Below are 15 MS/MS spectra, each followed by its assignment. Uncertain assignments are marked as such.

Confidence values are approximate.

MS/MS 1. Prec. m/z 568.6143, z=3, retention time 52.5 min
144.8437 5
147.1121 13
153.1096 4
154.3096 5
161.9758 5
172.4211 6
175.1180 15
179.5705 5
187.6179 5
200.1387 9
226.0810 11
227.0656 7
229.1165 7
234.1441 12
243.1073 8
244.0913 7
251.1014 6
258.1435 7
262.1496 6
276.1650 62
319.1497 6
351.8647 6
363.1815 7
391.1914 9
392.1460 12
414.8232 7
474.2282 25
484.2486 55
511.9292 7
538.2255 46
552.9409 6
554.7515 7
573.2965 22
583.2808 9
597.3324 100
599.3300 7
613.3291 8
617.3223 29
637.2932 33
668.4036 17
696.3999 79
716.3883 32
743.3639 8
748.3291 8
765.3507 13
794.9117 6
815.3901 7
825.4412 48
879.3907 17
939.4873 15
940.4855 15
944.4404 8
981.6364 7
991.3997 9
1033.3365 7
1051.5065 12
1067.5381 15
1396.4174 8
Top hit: (fo)-IRADIVENQVM(ox)DTR
Reliability: 80%
Competing matches: -
Peak identities:
y1	175.1180
y2	276.1650
y3	391.1914
y4	538.2255
y5	637.2932
y5^2	319.1497
y6	765.3507
y7	879.3907
b4	484.2486
b5	597.3324
b6	696.3999
b7	825.4412
b8	939.4873
b9	1067.5381
y4-CH4SO	474.2282
y5-CH4SO	573.2965
y6-NH3	748.3291
y7-CH4SO	815.3901
y8-CH4SO	944.4404
y8-NH3	991.3997
a6	668.4036
EN-H2O internal	226.0810
DI internal	229.1165
NQ internal	243.1073
EN internal	244.0913
b8 isotope	940.4855

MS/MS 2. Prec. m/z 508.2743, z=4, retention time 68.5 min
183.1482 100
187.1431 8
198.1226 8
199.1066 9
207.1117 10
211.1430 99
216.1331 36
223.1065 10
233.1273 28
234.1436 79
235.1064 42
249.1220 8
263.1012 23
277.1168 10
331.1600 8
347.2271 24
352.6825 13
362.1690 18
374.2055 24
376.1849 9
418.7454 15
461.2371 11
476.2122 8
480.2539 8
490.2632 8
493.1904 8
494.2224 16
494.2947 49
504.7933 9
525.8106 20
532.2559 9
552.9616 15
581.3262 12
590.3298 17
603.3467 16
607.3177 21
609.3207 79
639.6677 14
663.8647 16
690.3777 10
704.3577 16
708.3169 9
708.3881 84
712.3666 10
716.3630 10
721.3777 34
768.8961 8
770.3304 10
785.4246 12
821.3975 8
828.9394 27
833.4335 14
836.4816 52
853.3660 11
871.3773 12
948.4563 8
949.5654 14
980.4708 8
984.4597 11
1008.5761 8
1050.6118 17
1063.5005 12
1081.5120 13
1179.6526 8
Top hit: (+26)-IAYSKDFETLKVDFLSK
Reliability: 80%
Competing matches: -
Peak identities:
y2	234.1436
y3	347.2271
y4	494.2947
y5	609.3207
y6	708.3881
y7	836.4816
y7^2	418.7454
y8	949.5654
y9	1050.6118
y9^2	525.8106
y10	1179.6526
y10^2	590.3298
y11^2	663.8647
y12^2	721.3777
y13^2	785.4246
y14^2	828.9394
y14^3	552.9616
y15^3	607.3177
b2	211.1430
b3	374.2055
b4	461.2371
b6	704.3577
b6^2	352.6825
b8	980.4708
b9	1081.5120
b13^2	768.8961
y2-H2O	216.1331
y6-H2O	690.3777
y10-H2O^2	581.3262
y12-H2O^2	712.3666
b9-H2O	1063.5005
b9-H2O^2	532.2559
a2	183.1482
AY-CO internal	207.1117
AY internal	235.1064
FE-CO internal	249.1220
DF internal	263.1012
FE internal	277.1168
SKD internal	331.1600
VDF internal	362.1690
DFL internal	376.1849
KVDF internal	490.2632
DFET internal	493.1904
YSKD internal	494.2224

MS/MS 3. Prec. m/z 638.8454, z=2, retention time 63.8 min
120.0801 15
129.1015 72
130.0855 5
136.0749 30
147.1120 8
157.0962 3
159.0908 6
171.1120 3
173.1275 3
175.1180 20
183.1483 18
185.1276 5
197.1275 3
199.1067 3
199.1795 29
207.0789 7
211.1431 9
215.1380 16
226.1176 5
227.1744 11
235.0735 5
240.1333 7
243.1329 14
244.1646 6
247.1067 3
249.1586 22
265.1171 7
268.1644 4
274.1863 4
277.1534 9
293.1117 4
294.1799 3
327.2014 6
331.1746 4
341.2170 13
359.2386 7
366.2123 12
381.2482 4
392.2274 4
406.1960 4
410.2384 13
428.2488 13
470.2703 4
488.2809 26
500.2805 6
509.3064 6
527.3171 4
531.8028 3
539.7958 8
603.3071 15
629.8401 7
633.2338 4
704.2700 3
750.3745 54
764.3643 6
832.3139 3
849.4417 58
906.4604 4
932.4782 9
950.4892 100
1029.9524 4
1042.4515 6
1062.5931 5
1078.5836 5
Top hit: (fo)-GLKTVFDEAIR
Reliability: 85%
Competing matches: -
Peak identities:
y1	175.1180
y3	359.2386
y4	488.2809
y5	603.3071
y6	750.3745
y7	849.4417
y8	950.4892
y9	1078.5836
y9^2	539.7958
b2	199.1067
b3	327.2014
b4	428.2488
b5	527.3171
y4-H2O	470.2703
y8-H2O	932.4782
b4-H2O	410.2384
b5-H2O	509.3064
a2	171.1120
parent-H2O^2	629.8401
AI internal	185.1276
imm(F)	120.0801

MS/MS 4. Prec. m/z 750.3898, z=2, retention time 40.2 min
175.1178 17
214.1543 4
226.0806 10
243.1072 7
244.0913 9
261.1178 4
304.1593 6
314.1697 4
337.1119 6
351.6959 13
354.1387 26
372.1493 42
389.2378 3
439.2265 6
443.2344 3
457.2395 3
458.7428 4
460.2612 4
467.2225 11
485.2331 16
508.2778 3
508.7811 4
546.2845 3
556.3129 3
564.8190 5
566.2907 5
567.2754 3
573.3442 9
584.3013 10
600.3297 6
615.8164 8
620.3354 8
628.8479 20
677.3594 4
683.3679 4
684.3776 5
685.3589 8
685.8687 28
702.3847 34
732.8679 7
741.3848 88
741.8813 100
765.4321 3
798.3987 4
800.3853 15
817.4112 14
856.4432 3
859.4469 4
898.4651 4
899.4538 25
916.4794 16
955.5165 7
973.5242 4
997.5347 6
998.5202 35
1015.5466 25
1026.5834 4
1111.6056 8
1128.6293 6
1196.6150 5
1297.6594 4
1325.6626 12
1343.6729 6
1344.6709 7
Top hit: Q(deam)NQIVVDEIRER
Reliability: 98%
Competing matches: -
Peak identities:
y1	175.1178
y2	304.1593
y3	460.2612
y4	573.3442
y5	702.3847
y6	817.4112
y7	916.4794
y7^2	458.7428
y8	1015.5466
y8^2	508.2778
y9	1128.6293
y9^2	564.8190
y10^2	628.8479
y11^2	685.8687
b2	244.0913
b3	372.1493
b4	485.2331
b5	584.3013
b6	683.3679
b7	798.3987
b10	1196.6150
b11	1325.6626
y3-NH3	443.2344
y4-NH3	556.3129
y5-H2O	684.3776
y5-NH3	685.3589
y6-NH3	800.3853
y7-H2O	898.4651
y7-NH3	899.4538
y8-H2O	997.5347
y8-NH3	998.5202
y9-NH3	1111.6056
y10-NH3^2	620.3354
y11-NH3^2	677.3594
b2-H2O	226.0806
b3-H2O	354.1387
b4-H2O	467.2225
b5-H2O	566.2907
b5-NH3	567.2754
a4	457.2395
a11	1297.6594
parent-H2O^2	741.3848
parent-NH3^2	741.8813
NQ internal	243.1072
VVD internal	314.1697
y8^2 isotope	508.7811

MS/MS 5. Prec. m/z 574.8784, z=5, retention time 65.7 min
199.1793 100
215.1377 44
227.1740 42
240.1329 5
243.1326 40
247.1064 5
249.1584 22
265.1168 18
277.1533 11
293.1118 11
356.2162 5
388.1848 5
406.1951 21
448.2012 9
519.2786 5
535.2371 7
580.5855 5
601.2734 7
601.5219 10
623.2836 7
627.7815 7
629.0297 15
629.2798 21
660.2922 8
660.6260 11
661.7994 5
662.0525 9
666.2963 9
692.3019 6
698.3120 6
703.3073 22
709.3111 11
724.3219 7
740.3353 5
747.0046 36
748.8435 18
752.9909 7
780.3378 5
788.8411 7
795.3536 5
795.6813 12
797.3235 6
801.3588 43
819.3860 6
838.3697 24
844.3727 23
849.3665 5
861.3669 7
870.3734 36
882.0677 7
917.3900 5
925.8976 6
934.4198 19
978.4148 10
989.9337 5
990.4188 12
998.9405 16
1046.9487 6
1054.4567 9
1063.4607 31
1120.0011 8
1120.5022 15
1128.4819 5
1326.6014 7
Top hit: LLLEYLEEKYEEH(cam)LYERDEGDK
Reliability: 50%
Competing matches: LLLEYLEEKYEE(cam)HLYERDEGDK (5%); LLLEYLEEKYEEHLYE(cam)RDEGDK (5%)
The site of the modification is ambiguous.
Peak identities (first sequence):
y4	448.2012
y11^2	724.3219
y12^2	788.8411
y13^2	870.3734
y13^3	580.5855
y14^2	934.4198
y14^3	623.2836
y15^2	998.9405
y15^3	666.2963
y16^2	1063.4607
y16^3	709.3111
y17^2	1120.0011
y17^3	747.0046
y18^3	801.3588
y19^3	844.3727
y20^3	882.0677
b2	227.1740
y13-H2O^2	861.3669
y15-H2O^2	989.9337
y15-NH3^2	990.4188
y16-H2O^2	1054.4567
a2	199.1793
LE-CO internal	215.1377
LE internal	243.1326
YL-CO internal	249.1584
EY-CO internal	265.1168
YL internal	277.1533
EY internal	293.1118
LLE internal	356.2162
LEY-H2O internal	388.1848
LEY internal	406.1951
LLEY internal	519.2786
EYLE internal	535.2371
y17^2 isotope	1120.5022

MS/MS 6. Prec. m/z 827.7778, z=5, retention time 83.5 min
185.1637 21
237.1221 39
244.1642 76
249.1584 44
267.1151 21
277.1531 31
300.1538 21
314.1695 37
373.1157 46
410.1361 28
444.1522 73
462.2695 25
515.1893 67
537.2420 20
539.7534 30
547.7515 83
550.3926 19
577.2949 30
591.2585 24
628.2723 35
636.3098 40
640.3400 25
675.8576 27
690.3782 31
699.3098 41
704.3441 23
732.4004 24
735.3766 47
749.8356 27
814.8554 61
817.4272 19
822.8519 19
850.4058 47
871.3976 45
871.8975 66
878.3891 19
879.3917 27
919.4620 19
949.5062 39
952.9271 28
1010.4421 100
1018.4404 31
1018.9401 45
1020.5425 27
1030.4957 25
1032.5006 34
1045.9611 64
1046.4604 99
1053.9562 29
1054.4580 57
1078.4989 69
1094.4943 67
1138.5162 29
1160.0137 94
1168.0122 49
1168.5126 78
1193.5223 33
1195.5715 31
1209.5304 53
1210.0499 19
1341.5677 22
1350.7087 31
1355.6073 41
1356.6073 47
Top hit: TYLNGDHVTHPDFMLYDALDVVLYM(ox)DPMC(cam)LDAFPK selected as M+2
Reliability: 80%
Competing matches: TYLNGDHVTHPDFMLYDALDVVLYMDPM(ox)C(cam)LDAFPK selected as M+2 (5%)
The site of the modification is ambiguous.
Peak identities (first sequence):
y2	244.1642
y4	462.2695
y5	577.2949
y6	690.3782
y7	850.4058
y9	1078.4989
y9^2	539.7534
y10	1193.5223
b10	1138.5162
b14^2	814.8554
b15^2	871.3976
b16^2	952.9271
b17^2	1010.4421
b18^2	1045.9611
b20^2	1160.0137
a2	237.1221
DAL internal	300.1538
DVV internal	314.1695
b15^2 isotope	871.8975
b18^2 isotope	1046.4604

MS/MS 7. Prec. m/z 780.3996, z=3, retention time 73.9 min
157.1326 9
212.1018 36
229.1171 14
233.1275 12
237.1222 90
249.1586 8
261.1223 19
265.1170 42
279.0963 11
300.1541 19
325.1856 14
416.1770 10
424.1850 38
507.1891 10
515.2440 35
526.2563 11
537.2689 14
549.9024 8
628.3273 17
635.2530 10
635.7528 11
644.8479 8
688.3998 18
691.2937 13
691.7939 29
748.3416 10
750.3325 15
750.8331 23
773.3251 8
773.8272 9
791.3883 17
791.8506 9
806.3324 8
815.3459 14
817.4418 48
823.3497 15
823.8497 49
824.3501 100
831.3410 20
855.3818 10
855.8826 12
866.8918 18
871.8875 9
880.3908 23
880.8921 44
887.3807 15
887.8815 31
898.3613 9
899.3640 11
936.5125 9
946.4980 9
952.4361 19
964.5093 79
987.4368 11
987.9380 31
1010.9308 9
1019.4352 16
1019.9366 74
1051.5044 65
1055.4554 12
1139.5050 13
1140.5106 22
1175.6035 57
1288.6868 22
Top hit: KFELGLEFPNLPYYIDGD(-h2o)VK
Reliability: 15%
Competing matches: KFELGLEFPNLPYYID(-h2o)GDVK (15%)
The site of the modification is ambiguous.
Peak identities (first sequence):
y5	515.2440
y6	628.3273
y7	791.3883
y9	1051.5044
y9^2	526.2563
b6	688.3998
b7	817.4418
b8	964.5093
b10	1175.6035
b11	1288.6868
b11^2	644.8479
y3-H2O	325.1856
b8-H2O	946.4980
a8	936.5125
ELG internal	300.1541
PYY internal	424.1850
LPYY internal	537.2689

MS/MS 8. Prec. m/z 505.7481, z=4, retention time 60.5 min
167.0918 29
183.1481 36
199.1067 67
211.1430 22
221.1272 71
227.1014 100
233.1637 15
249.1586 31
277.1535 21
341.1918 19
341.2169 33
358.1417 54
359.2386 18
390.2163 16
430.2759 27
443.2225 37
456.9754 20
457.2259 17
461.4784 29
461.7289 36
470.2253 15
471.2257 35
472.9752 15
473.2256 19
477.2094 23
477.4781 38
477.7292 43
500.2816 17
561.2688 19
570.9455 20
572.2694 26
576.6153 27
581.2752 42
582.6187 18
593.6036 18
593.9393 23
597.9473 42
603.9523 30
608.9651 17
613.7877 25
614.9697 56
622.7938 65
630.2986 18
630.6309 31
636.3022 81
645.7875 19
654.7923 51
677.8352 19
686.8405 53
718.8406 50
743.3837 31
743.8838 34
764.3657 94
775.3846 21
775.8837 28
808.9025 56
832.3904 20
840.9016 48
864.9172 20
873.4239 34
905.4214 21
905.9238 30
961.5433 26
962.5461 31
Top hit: LPEMLKM(ox)FEDRLC(cam)H(cam)K
Reliability: 65%
Competing matches: LPEMLKM(ox)FEDRLC(cam)HK(cam) (5%)
The site of the modification is ambiguous.
Peak identities (first sequence):
y2	341.1918
y6^2	443.2225
y8^2	581.2752
y9^2	654.7923
y10^2	718.8406
y11^2	775.3846
y12^2	840.9016
y13^2	905.4214
y13^3	603.9523
y14^3	636.3022
y14^4	477.4781
b2	211.1430
b4	471.2257
y8-H2O^2	572.2694
y9-CH4SO^2	622.7938
y9-H2O^2	645.7875
y10-CH4SO^2	686.8405
y11-CH4SO^2	743.3837
y12-CH4SO^2	808.9025
y12-NH3^2	832.3904
y13-CH4SO^2	873.4239
a2	183.1481
PEM internal	358.1417
y14^4 isotope	477.7292
y11-CH4SO^2 isotope	743.8838
y11^2 isotope	775.8837
y13^2 isotope	905.9238

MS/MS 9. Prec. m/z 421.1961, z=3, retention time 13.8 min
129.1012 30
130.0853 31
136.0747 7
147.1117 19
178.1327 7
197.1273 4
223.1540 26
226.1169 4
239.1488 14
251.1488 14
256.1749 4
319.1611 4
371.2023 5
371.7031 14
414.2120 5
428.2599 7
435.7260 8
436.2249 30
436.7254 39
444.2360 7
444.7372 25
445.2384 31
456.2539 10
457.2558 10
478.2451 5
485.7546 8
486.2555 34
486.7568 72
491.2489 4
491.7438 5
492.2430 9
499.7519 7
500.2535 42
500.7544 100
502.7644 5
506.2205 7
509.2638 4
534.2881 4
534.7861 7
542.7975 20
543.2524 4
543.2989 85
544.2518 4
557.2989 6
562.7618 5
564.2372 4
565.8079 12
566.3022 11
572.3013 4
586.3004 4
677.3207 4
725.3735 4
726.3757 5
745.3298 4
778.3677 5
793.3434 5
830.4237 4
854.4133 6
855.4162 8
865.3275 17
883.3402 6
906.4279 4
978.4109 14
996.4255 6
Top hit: HLYERDEGDK
Reliability: 90%
Competing matches: -
Peak identities:
y1	147.1117
y3	319.1611
y8^2	506.2205
y9^2	562.7618
b2	251.1488
b3	414.2120
b4	543.2524
y1-H2O	129.1012
y1-NH3	130.0853
a2	223.1540
imm(Y)	136.0747

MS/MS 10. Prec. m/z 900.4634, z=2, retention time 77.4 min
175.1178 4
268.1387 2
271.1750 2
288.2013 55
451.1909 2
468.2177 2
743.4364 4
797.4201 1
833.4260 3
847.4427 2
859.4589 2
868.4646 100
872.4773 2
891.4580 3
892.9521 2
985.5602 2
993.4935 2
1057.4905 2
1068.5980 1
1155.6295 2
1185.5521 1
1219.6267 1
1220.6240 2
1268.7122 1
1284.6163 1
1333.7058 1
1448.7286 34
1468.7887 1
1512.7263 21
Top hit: (pyro)-ERAEISM(ox)LEGAVLDIR
Reliability: 70%
Competing matches: -
Peak identities:
y1	175.1178
y2	288.2013
y7	743.4364
y8	872.4773
y9	985.5602
y11	1219.6267
b2	268.1387
b4	468.2177
b9	1057.4905
b11	1185.5521
b12	1284.6163
b14	1512.7263
y2-NH3	271.1750
y10-CH4SO	1068.5980
y11-CH4SO	1155.6295
y12-CH4SO	1268.7122
y14-CH4SO	1468.7887
b4-NH3	451.1909
b9-CH4SO	993.4935
b12-CH4SO	1220.6240
b13-CH4SO	1333.7058
b14-CH4SO	1448.7286
parent-CH4SO^2	868.4646
parent-H2O^2	891.4580

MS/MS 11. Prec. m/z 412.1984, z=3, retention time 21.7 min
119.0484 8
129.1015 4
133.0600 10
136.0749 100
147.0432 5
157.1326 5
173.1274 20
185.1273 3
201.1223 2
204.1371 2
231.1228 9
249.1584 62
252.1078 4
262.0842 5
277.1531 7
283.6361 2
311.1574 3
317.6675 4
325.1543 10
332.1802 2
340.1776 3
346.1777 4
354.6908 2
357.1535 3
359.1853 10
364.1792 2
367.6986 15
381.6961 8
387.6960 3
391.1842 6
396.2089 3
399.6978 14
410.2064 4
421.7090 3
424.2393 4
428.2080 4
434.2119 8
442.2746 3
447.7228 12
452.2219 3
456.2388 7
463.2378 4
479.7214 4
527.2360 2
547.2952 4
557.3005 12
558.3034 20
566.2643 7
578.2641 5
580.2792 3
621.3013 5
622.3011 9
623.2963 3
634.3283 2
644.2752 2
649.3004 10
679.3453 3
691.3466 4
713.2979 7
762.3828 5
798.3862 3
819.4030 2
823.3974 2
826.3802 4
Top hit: YIADKHNM(ox)LGG
Reliability: 45%
Competing matches: -
Peak identities:
y2	133.0600
y6	644.2752
y9^2	479.7214
b2	277.1531
b7^2	421.7090
b10^2	580.2792
y8-CH4SO	823.3974
y9-CH4SO^2	447.7228
a2	249.1584
ADKH internal	452.2219
KHNM(ox) internal	527.2360
imm(Y)	136.0749

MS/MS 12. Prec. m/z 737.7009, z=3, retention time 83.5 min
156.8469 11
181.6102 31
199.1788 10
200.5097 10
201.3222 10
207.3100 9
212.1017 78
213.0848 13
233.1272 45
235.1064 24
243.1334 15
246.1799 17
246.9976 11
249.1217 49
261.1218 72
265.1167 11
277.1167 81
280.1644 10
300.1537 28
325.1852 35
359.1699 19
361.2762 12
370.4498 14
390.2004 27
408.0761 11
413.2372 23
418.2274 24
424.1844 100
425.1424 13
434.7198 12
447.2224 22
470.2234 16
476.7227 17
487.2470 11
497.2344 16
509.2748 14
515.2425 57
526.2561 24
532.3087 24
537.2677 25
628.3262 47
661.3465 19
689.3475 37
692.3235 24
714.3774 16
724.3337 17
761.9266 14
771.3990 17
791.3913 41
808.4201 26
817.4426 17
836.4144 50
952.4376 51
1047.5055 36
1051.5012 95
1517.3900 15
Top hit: FELGLEFPNLPYYID(-h2o)GDVK
Reliability: 85%
Competing matches: -
Peak identities:
y2	246.1799
y4	418.2274
y5	515.2425
y6	628.3262
y7	791.3913
y9	1051.5012
y9^2	526.2561
b2	277.1167
b3	390.2004
b4	447.2224
b6	689.3475
b7	836.4144
b9	1047.5055
y5-H2O	497.2344
a2	249.1217
a7	808.4201
ELG internal	300.1537
PNL internal	325.1852
FPN internal	359.1699
ELGL internal	413.2372
PYY internal	424.1844
LPYY internal	537.2677

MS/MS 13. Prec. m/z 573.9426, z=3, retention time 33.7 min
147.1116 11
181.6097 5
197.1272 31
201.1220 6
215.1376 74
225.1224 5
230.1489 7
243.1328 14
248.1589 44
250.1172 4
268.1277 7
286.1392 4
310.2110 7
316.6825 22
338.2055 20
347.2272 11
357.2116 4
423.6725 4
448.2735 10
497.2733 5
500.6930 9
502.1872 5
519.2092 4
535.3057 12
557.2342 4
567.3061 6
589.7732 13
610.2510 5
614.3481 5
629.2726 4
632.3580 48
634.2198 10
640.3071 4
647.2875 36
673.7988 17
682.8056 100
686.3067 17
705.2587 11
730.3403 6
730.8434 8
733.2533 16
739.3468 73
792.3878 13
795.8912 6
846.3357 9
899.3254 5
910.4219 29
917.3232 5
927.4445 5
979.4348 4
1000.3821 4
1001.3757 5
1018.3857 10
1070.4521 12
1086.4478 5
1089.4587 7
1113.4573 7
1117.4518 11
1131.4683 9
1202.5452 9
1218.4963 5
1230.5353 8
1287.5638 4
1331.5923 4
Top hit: ELLAN(deam)RDDC(cam)PSTVTK
Reliability: 99%
Competing matches: -
Peak identities:
y1	147.1116
y2	248.1589
y3	347.2272
y4	448.2735
y5	535.3057
y6	632.3580
y6^2	316.6825
y7	792.3878
y10^2	589.7732
y11^2	647.2875
y12^2	682.8056
y13^2	739.3468
y14^2	795.8912
b2	243.1328
y2-H2O	230.1489
y6-H2O	614.3481
y12-H2O^2	673.7988
y13-H2O^2	730.3403
b2-H2O	225.1224
b3-H2O	338.2055
b8-H2O	910.4219
b9-H2O	1070.4521
a2	215.1376
TV internal	201.1220
PST-H2O internal	268.1277
PST internal	286.1392
N(deam)RDD internal	502.1872
y13-H2O^2 isotope	730.8434

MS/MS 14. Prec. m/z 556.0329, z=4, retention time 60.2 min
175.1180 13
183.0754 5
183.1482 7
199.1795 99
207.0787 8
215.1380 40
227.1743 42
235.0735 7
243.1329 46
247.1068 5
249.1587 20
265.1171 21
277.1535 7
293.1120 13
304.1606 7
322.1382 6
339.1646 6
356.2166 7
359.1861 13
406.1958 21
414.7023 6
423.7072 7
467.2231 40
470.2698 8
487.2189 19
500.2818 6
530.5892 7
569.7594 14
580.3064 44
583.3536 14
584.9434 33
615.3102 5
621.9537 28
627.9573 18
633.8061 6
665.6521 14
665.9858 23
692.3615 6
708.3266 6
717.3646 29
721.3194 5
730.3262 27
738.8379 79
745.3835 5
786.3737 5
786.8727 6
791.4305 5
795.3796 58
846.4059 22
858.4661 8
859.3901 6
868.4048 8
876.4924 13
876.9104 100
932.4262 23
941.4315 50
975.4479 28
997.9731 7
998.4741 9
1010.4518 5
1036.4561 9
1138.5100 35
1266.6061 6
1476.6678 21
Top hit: no reliable match

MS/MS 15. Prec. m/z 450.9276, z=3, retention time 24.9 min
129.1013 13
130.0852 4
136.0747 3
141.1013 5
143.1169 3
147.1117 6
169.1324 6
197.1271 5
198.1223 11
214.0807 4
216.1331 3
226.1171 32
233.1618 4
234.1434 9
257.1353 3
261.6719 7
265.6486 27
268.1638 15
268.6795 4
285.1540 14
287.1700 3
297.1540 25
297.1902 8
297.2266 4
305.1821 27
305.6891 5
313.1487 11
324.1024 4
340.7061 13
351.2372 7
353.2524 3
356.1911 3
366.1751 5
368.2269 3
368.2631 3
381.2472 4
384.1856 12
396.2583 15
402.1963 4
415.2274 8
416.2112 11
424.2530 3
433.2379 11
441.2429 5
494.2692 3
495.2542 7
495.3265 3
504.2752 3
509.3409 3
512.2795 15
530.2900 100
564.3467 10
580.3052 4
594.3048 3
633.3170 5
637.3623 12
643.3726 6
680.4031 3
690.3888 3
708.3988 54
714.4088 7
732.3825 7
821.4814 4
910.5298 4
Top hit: S(-h2o)GSVKPVALPQASK
Reliability: 45%
Competing matches: SGS(-h2o)VKPVALPQASK (40%)
The site of the modification is ambiguous.
Peak identities (first sequence):
y1	147.1117
y2	234.1434
y3	305.1821
y4	433.2379
y5	530.2900
y5^2	265.6486
y6	643.3726
y7	714.4088
y9	910.5298
b3	214.0807
b4	313.1487
b5	441.2429
b7	637.3623
b8	708.3988
b9	821.4814
y1-H2O	129.1013
y1-NH3	130.0852
y2-H2O	216.1331
y3-H2O	287.1700
y4-H2O	415.2274
y4-NH3	416.2112
y5-H2O	512.2795
y5-NH3^2	257.1353
b8-H2O	690.3888
a4	285.1540
a8	680.4031
PV-CO internal	169.1324
PV internal	197.1271
PQ-CO internal	198.1223
PQ internal	226.1171
PVA internal	268.1638
PQA internal	297.1540
PVAL internal	381.2472
PQAS internal	384.1856
KPVA internal	396.2583

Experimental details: Origin (species): Mus musculus. The study asks how the Rac-GEF Tiam1 controls neutrophil adhesion, migration and effector responses. Proteins binding nucleotide-free GST-Rac1-G15A were pulled down from fMLP-stimulated wild type and Tiam1 knockout mouse neutrophils and identified by mass spectrometry. Recorded for this sample: material: neutrophils; treatment: fMLP; bait GST-Rac1-G15A; extract: GST-Rac1-G15A pull-down, high-pH reversed-phase fractions. The protein sample was treated with trypsin for digestion. Peptides were fragmented with HCD and the spectra were recorded on Orbitrap Fusion Lumos.